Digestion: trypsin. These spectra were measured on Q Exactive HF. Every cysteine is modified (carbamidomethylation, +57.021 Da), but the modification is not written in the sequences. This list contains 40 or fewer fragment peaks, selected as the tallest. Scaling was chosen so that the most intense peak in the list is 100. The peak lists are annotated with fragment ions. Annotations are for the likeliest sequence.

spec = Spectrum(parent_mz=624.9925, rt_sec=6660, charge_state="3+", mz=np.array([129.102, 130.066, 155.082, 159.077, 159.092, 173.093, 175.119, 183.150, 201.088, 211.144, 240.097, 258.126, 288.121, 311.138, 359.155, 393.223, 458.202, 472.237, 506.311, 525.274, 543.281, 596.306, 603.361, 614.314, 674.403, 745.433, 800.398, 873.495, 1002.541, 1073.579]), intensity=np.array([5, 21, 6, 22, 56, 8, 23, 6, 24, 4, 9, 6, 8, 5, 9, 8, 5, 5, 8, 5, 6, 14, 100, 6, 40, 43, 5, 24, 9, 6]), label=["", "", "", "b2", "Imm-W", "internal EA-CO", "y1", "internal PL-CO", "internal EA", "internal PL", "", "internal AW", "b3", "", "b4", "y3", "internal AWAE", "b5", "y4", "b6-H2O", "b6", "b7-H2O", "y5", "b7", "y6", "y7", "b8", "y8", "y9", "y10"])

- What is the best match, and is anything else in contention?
  TGEALAAWAEQAAPLFAR
How sure: confident, 99%
Other possibilities: nothing close

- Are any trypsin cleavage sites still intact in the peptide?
  No.

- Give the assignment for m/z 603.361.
  Identity of m/z 603.361: y5 - the last 5 residues (PLFAR), charge 1+.